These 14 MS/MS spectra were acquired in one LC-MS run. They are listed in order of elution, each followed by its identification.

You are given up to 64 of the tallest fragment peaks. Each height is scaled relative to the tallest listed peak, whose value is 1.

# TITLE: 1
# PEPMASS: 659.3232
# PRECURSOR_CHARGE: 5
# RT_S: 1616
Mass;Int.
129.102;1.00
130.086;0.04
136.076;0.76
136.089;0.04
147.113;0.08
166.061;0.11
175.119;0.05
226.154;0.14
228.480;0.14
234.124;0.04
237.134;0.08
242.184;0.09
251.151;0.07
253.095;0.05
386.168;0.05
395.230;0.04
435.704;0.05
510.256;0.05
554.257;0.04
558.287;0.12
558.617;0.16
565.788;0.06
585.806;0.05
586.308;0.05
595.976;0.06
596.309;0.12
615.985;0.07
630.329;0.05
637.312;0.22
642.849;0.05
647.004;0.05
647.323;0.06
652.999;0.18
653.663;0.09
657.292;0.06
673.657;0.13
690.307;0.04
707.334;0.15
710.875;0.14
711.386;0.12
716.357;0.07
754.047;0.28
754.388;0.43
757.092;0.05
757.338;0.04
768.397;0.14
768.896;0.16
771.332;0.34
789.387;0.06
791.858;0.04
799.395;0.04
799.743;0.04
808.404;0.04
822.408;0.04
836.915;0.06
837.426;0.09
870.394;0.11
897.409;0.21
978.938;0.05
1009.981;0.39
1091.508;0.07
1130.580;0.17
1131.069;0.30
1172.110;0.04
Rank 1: IKPKPQKPTHEQREADSSSDYVNM[+15.9949]DFTK
Probability: 90%
Elemental formula: C141H222N40O49S; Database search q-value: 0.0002; Species: Homo sapiens
Interpreted peaks:
mz,ion
129.102,y1-18
130.086,y1-17
136.076,immonium Y
147.113,y1
242.184,b2
386.168,y6^2
395.230,y3
435.704,y7^2
510.256,y4
657.292,y5
707.334,y6-64
754.047,b20^3
754.388,b20^3 isotope
771.332,y6
808.404,b21^3
870.394,y7
1130.580,b20^2

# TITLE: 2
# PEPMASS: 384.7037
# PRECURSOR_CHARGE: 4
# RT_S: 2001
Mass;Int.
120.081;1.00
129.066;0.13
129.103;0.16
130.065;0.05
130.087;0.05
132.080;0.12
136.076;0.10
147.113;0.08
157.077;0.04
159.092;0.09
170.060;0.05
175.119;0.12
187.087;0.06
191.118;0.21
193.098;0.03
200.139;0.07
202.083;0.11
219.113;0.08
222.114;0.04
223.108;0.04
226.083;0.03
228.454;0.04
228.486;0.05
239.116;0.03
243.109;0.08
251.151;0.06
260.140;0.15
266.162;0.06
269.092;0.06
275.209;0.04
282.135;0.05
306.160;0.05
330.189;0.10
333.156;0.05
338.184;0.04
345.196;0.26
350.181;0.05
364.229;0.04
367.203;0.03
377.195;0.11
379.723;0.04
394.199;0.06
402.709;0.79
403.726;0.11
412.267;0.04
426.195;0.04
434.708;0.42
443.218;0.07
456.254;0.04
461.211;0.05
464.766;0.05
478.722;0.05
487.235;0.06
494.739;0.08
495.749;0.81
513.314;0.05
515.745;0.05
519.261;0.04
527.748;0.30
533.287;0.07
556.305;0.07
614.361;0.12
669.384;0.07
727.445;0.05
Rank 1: AFNQFSNLTTHKK
Probability: 99%
Elemental formula: C69H106N20O20; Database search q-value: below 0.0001; Species: Homo sapiens
Interpreted peaks:
mz,ion
120.081,immonium F
129.103,y1-18
130.087,y1-17
147.113,y1
191.118,a2
219.113,b2
275.209,y2
333.156,b3
364.229,y6^2
412.267,y3
456.254,y8-17^2
461.211,b4
464.766,y8^2
513.314,y4
614.361,y5
727.445,y6

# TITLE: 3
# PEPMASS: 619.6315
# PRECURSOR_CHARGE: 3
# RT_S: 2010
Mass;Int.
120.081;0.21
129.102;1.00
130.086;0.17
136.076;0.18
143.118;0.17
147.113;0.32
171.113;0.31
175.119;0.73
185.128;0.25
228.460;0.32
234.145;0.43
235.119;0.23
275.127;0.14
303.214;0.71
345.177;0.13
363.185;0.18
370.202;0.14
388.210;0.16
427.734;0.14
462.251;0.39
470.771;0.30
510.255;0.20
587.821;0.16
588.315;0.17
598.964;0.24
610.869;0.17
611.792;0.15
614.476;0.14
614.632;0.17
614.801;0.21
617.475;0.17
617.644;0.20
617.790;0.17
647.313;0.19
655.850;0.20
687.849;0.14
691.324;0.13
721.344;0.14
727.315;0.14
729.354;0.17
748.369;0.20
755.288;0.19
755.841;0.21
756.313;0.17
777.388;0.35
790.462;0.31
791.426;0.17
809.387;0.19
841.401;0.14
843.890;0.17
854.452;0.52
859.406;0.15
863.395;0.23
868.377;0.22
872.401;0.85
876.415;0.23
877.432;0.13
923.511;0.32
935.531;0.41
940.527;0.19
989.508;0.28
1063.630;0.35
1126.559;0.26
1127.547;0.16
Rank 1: IGGGDTTEHIQTHFESK
Probability: 98%
Elemental formula: C79H121N23O29; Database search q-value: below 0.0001
Interpreted peaks:
mz,ion
120.081,immonium F
129.102,y1-18
130.086,y1-17
143.118,a2
147.113,y1
171.113,b2
234.145,y2
345.177,y3-18
363.185,y3
510.255,y4
647.313,y5
729.354,y12^2
748.369,y6
843.890,y15^2
863.395,y16-18^2
868.377,b9
872.401,y16^2
876.415,y7
989.508,y8
1126.559,y9

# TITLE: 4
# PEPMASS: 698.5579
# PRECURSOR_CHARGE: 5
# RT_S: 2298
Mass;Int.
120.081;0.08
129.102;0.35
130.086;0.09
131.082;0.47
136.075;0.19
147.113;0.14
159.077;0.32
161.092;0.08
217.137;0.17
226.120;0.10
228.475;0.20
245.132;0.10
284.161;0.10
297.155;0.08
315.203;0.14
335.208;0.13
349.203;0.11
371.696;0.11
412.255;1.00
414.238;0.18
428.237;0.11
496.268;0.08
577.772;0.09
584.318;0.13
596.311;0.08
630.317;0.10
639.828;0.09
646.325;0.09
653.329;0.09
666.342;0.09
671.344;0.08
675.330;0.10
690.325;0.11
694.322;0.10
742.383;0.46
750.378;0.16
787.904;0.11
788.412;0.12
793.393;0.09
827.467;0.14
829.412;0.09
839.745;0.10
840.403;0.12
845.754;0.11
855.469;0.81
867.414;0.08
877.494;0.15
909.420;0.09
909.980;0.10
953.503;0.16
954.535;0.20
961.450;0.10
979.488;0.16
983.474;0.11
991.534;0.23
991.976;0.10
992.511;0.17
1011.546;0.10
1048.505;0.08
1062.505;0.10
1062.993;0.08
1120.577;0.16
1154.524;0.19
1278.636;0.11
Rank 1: SAPSRATALVGTGAPGHPQASPGAASAENGGTHLPPAK
Probability: 90%
Elemental formula: C148H238N48O50; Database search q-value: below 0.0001; Species: Homo sapiens
Interpreted peaks:
mz,ion
129.102,y1-18
130.086,y1-17
131.082,a2
147.113,y1
159.077,b2
226.120,internal PQ
297.155,internal PQA
315.203,y3
371.696,b8^2
412.255,y4
428.237,b9^2
496.268,y10^2
584.318,internal PSRATA
596.311,y12^2
639.828,y13^2
653.329,y21^3
666.342,y14-18^2
671.344,b7
742.383,b8
750.378,y24^3
787.904,y17^2
788.412,y17^2 isotope
845.754,y28^3
855.469,b9
877.494,y9
954.535,b10
979.488,y21^2
991.534,y10
1011.546,b11
1120.577,y11
1278.636,y13

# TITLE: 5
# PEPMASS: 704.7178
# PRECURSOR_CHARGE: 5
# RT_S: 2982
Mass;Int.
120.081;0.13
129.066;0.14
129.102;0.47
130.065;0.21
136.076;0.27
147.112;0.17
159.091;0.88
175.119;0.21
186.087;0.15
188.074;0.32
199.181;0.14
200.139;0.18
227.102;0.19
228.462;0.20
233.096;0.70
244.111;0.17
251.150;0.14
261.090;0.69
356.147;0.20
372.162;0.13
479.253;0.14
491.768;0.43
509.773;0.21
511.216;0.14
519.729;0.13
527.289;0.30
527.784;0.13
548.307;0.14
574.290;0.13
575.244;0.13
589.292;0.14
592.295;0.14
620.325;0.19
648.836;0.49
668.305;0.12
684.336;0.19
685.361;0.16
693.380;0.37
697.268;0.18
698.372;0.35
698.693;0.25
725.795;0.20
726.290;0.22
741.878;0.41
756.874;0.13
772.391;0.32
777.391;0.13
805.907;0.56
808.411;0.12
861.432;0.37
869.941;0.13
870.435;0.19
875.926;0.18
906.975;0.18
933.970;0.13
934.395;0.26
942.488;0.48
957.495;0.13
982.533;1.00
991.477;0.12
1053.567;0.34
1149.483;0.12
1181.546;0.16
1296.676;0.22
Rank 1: MEPEEPHSEGASQEDGAQGAWGWAPLSHGSKEK
Probability: 90%
Elemental formula: C150H219N43O54S; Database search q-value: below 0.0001; Species: Homo sapiens
Interpreted peaks:
mz,ion
129.066,internal GA
129.102,y1-18
147.112,y1
159.091,immonium W
186.087,internal QG
227.102,internal EP
233.096,a2
261.090,b2
356.147,internal EPE
491.768,y9^2
527.289,y10^2
548.307,y5
620.325,y11^2
648.836,y12^2
685.361,y6
741.878,y13^2
772.391,y7
777.391,y14^2
805.907,y15^2
861.432,y16-17^2
869.941,y16^2
870.435,y16^2 isotope
933.970,y18^2
982.533,y9
991.477,y19^2
1053.567,y10
1296.676,y12

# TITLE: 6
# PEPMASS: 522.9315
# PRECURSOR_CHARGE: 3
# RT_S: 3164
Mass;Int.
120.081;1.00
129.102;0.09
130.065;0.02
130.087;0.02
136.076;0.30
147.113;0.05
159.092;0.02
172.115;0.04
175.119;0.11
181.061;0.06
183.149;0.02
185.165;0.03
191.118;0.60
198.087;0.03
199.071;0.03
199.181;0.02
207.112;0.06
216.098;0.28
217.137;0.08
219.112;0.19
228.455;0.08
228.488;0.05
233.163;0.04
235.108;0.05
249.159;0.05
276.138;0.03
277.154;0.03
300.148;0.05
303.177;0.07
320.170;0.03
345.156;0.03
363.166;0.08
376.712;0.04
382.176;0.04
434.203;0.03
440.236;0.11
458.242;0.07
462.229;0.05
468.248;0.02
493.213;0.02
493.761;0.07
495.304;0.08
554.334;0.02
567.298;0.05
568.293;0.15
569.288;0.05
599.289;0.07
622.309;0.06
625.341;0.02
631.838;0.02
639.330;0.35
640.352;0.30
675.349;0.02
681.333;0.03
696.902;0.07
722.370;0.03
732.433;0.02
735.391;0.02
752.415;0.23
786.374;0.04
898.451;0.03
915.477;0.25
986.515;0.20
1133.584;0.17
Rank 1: AFSQFAYLAQHQR
Probability: 99%
Elemental formula: C72H103N21O19; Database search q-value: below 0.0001; Species: Homo sapiens
Interpreted peaks:
mz,ion
120.081,immonium F
136.076,immonium Y
175.119,y1
191.118,a2
198.087,internal SQ-18
207.112,internal FS-28
216.098,internal SQ
219.112,b2
235.108,internal FS
249.159,internal YL-28
276.138,y4-17^2
277.154,internal YL
303.177,y2
320.170,y5^2
345.156,internal FSQ-18
363.166,internal FSQ
376.712,y6^2
382.176,internal FAY
434.203,b4
440.236,y3
458.242,y7^2
493.761,y8^2
567.298,y9^2
568.293,y4
622.309,y5-17
639.330,y5
735.391,y6-17
752.415,y6
898.451,y7-17
915.477,y7
986.515,y8
1133.584,y9

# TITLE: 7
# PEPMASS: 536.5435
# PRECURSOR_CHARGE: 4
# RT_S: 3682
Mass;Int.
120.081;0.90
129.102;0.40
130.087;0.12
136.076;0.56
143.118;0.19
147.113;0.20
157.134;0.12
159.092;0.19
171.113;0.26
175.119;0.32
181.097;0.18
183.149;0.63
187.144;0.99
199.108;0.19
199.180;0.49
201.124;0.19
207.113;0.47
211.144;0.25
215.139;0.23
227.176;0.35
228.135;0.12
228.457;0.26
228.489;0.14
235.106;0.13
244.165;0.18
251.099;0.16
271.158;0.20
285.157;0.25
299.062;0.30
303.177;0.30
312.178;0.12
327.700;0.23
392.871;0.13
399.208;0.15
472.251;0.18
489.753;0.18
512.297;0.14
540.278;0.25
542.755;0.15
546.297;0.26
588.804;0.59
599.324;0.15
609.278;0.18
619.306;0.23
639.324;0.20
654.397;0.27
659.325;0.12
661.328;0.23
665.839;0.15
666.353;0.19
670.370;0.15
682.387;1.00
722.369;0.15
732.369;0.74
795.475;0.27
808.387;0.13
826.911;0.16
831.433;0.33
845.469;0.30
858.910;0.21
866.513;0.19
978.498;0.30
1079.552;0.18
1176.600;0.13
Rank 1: DLRSPLIATPTFVADKDGAR
Probability: 99%
Elemental formula: C94H155N27O30; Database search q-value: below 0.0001; Species: Homo sapiens
Interpreted peaks:
mz,ion
120.081,immonium F
143.118,internal VA-28
171.113,internal VA
175.119,y1
181.097,internal TP-18
183.149,internal PL-28
199.108,internal TP
199.180,internal LI-28
201.124,a2
211.144,internal PL
227.176,internal LI
285.157,b5^2
303.177,y3
392.871,y11^3
472.251,b4
489.753,y9^2
540.278,y10^2
546.297,y5
588.804,y11^2
639.324,y12^2
654.397,a6
661.328,y6
665.839,y13-18^2
682.387,b6
732.369,y7
795.475,b7
831.433,y8
866.513,b8
978.498,y9
1079.552,y10
1176.600,y11

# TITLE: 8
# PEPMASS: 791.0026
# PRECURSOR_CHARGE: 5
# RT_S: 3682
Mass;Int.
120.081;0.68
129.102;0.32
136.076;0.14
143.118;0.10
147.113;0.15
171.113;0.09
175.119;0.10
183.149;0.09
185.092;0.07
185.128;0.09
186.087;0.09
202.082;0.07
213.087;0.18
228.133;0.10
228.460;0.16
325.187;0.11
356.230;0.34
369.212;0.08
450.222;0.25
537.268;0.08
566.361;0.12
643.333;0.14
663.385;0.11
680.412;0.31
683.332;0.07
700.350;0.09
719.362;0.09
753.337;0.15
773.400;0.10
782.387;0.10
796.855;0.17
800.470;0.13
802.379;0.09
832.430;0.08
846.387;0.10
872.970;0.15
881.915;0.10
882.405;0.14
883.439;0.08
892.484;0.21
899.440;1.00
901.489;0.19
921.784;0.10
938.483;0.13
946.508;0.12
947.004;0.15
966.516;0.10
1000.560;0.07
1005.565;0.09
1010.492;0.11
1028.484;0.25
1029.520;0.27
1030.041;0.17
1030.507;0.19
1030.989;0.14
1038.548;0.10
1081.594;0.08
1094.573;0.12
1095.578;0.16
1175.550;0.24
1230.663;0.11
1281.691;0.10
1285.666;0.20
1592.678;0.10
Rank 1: KQVPLNPDLNQTKPGNFPSLAVSSNEFEPSNSHMVK
Probability: 90%
Elemental formula: C173H272N48O56S; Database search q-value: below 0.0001; Species: Homo sapiens
Interpreted peaks:
mz,ion
120.081,b2-18^2
129.102,y1-18
143.118,internal AV-28
147.113,y1
171.113,internal AV
185.092,internal PS
185.128,internal LA
202.082,internal SN
213.087,internal PD
228.133,internal QV
325.187,internal QVP
356.230,b3
369.212,internal PSLA
450.222,y8^2
537.268,internal PLNPD
566.361,b5
663.385,b6-17
680.412,b6
753.337,y13^2
796.855,y14^2
802.379,y7
846.387,y15^2
872.970,b16^2
881.915,y16^2
882.405,y8-17
892.484,b8
899.440,y8
946.508,b17^2
947.004,b17^2 isotope
1005.565,b9
1010.492,y9-18
1028.484,y9
1030.041,b19-17^2
1030.507,y19^2
1038.548,b19^2
1175.550,y10
1230.663,b11-17
1592.678,y14

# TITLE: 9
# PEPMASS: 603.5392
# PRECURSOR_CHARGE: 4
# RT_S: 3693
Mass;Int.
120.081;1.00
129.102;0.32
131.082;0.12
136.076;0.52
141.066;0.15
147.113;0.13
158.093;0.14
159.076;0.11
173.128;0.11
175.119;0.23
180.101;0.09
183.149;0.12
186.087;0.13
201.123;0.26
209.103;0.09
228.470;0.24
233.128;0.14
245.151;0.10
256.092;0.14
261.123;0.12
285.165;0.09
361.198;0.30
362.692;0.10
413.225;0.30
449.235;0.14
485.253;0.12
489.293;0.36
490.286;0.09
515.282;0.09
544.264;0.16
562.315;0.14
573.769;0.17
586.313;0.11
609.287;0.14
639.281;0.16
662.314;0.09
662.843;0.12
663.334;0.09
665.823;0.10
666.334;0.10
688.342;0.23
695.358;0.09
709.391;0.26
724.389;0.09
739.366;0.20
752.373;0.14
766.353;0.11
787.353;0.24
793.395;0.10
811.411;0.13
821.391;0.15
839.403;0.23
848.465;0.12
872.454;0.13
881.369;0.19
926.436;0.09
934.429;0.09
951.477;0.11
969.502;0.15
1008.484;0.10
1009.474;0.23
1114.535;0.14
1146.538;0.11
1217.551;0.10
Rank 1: RQQMQDFFLAHKDEEWFR
Probability: 99%
Elemental formula: C109H155N31O30S; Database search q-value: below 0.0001; Species: Homo sapiens
Interpreted peaks:
mz,ion
120.081,immonium F
158.093,y1-17
175.119,y1
285.165,b2
413.225,b3
544.264,b4
573.769,y8^2
609.287,y9^2
665.823,y10^2
739.366,y11^2
766.353,y5
787.353,b6
881.369,y6
934.429,b7
1009.474,y7
1146.538,y8
1217.551,y9
Further peaks fit a co-eluting peptide: FDRGYISPYFINTSK, charge 3, m/z 603.31; its peaks: y1 147.113, y4 449.235, y5 562.315, y6 709.391, b6 752.373, b7 839.403, y7 872.454, y8 969.502

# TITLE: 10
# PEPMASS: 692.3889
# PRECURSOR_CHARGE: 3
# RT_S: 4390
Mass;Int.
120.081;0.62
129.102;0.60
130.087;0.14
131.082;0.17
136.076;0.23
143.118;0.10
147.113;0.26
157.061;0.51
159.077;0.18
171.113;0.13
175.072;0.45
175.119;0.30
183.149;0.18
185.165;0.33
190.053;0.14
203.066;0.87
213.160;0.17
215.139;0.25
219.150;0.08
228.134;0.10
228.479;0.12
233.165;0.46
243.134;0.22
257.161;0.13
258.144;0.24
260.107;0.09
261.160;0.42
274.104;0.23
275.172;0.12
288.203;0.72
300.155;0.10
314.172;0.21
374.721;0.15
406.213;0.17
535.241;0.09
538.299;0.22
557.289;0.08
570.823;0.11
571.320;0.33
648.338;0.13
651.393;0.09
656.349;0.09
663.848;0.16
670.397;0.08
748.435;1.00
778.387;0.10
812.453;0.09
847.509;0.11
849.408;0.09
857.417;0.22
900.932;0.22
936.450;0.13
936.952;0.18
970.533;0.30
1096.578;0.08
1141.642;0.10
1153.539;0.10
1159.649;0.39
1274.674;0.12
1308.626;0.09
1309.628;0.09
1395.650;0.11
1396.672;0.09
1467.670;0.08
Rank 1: IFVAELKDPSQVPIYSLR
Probability: 99%
Elemental formula: C97H155N23O27; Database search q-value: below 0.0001; Species: Homo sapiens
Interpreted peaks:
mz,ion
120.081,immonium F
136.076,immonium Y
175.119,y1
233.165,a2
261.160,b2
288.203,y2
300.155,internal VAE
314.172,internal AEL
374.721,y6^2
538.299,y4
571.320,y10-18^2
748.435,y6
847.509,y7
1141.642,y10-18
1159.649,y10
1274.674,y11

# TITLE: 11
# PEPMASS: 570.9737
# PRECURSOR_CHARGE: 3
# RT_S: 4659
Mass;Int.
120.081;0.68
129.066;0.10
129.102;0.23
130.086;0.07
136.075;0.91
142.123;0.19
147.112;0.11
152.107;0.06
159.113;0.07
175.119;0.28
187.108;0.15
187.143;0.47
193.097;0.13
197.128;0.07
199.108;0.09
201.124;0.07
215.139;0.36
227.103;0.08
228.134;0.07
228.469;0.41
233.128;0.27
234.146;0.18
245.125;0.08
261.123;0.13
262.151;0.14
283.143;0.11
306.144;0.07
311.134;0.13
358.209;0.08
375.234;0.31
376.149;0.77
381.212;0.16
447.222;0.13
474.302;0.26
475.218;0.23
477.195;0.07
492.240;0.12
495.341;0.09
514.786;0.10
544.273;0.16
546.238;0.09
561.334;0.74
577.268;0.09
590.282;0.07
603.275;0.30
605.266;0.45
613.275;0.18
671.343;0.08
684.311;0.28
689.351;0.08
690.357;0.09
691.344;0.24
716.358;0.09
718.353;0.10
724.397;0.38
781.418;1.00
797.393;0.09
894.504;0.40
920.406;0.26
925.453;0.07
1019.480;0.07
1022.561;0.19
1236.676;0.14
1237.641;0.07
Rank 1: ITPYDVQLGYSVLSR
Probability: 99%
Elemental formula: C78H123N19O24; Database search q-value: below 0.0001; Species: Homo sapiens
Interpreted peaks:
mz,ion
136.075,immonium Y
159.113,internal SV-28
175.119,y1
187.108,internal SV
187.143,a2
197.128,b2-18
199.108,internal TP
201.124,internal LS
215.139,b2
228.134,internal VQ
233.128,internal PY-28
245.125,y2-17
261.123,internal PY
262.151,y2
358.209,y3-17
375.234,y3
376.149,internal PYD
474.302,y4
475.218,internal PYDV
477.195,internal TPYD
561.334,y5
590.282,b5
603.275,internal PYDVQ
671.343,b6-18
689.351,b6
716.358,internal PYDVQL
724.397,y6
781.418,y7
894.504,y8
1022.561,y9

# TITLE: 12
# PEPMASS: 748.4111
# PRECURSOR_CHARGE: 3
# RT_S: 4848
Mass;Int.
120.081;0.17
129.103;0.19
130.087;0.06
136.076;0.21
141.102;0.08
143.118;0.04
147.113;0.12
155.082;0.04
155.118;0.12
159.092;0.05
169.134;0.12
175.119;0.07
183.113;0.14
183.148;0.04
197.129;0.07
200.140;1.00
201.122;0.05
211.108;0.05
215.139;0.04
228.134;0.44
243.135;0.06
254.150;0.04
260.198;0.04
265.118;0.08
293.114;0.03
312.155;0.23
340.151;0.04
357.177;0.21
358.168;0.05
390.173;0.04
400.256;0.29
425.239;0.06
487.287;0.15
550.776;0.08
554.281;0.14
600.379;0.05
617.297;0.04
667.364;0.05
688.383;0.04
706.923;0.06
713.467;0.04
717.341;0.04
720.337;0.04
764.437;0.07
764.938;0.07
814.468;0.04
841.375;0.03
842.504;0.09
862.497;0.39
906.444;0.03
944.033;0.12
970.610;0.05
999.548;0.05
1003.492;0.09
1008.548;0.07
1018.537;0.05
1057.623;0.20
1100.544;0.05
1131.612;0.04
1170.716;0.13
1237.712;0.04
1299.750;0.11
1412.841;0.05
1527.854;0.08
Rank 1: NIEYPVDLEISKELLSPGVK
Probability: 99%
Elemental formula: C102H167N23O33; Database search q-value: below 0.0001; Species: Homo sapiens
Interpreted peaks:
mz,ion
129.103,y1-18
130.087,y1-17
136.076,immonium Y
147.113,y1
155.082,internal PG
169.134,internal PV-28
183.113,internal IS-18
197.129,internal PV
200.140,a2
201.122,internal IS
211.108,b2-17
215.139,internal IE-28
228.134,b2
243.135,internal IE
254.150,internal PGV
265.118,internal EY-28
293.114,internal EY
312.155,internal PVD
340.151,b3-17
357.177,b3
400.256,y4
425.239,internal PVDL
487.287,y5
554.281,internal PVDLE
600.379,y6
617.297,b5
667.364,internal PVDLEI
706.923,y13^2
713.467,y7
764.437,y14^2
764.938,y14^2 isotope
842.504,y8
862.497,y16^2
944.033,y17^2
970.610,y9
999.548,y18-18^2
1008.548,y18^2
1057.623,y10
1170.716,y11
1299.750,y12
1412.841,y13
1527.854,y14

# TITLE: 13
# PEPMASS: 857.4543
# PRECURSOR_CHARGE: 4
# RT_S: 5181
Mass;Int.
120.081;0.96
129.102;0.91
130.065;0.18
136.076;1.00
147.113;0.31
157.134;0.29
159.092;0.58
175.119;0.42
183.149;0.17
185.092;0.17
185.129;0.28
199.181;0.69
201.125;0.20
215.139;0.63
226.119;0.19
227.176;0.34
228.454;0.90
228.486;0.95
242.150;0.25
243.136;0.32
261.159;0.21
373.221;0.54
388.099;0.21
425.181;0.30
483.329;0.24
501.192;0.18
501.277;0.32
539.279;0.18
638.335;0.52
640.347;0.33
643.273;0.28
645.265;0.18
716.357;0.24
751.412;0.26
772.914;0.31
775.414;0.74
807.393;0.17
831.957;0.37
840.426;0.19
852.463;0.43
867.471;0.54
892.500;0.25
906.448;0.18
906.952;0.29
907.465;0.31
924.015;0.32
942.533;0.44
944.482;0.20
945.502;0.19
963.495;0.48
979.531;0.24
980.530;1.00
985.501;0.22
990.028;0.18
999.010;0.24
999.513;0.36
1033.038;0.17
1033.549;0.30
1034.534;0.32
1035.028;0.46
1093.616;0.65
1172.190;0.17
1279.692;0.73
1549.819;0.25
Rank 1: ILKQPSTQSDTYSMLALGNVWLQTLHQPTR
Probability: 99%
Elemental formula: C152H244N42O46S; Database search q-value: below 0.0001; Species: Homo sapiens
Interpreted peaks:
mz,ion
136.076,immonium Y
157.134,internal LA-28
159.092,immonium W
175.119,y1
185.092,internal PS
185.129,internal LA
199.181,a2
215.139,internal TL
226.119,internal QP
227.176,b2
242.150,internal LQ
373.221,y3
483.329,b4
501.277,y4
638.335,y5
640.347,y10^2
716.357,b13-18^2
751.412,y6
775.414,y13^2
831.957,y14^2
852.463,y7
867.471,y15^2
924.015,y16^2
963.495,y8-17
980.530,y8
1033.038,y18^2
1093.616,y9
1279.692,y10
1549.819,y13

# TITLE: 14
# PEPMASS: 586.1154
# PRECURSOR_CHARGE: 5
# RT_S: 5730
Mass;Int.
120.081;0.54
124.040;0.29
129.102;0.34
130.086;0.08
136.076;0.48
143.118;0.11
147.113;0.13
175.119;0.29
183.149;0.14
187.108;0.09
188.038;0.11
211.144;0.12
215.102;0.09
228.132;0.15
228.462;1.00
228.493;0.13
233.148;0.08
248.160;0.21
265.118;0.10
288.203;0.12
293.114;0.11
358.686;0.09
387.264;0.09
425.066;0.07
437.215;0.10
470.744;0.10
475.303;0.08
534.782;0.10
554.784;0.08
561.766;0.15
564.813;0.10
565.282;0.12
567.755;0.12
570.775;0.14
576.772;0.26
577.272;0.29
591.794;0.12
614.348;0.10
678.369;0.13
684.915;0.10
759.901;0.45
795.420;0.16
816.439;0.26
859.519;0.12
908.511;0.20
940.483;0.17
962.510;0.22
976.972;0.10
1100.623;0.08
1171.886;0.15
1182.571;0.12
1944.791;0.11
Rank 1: VDAYHLQLQNLLYEVMHLQKEITK
Probability: 90%
Elemental formula: C133H212N34O38S; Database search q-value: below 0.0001; Species: Homo sapiens
Interpreted peaks:
mz,ion
129.102,y1-18
130.086,y1-17
136.076,immonium Y
147.113,y1
187.108,a2
215.102,b2
248.160,y2
470.744,b8^2
534.782,b9^2
591.794,b10^2
678.369,y11^2
759.901,y12^2
816.439,y13^2
859.519,y7
940.483,b8
1182.571,b10

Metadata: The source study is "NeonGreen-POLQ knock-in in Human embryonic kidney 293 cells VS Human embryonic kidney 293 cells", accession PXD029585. organism=Homo sapiens. Pull-down of endogenously NeonGreen-tagged DNA polymerase theta (Polθ) from nuclear extracts of HEK-293T knock-in cells to identify its binding partners, compared with the same beads incubated in extracts of untagged parental HEK cells. The study addresses how Polθ repairs DNA double-strand breaks in mitosis and interacts with homologous recombination proteins; three independent experiments were analysed. The proteins underwent trypsin digestion. Mass spectrometer: Orbitrap Exploris 480. Fragmentation method: HCD.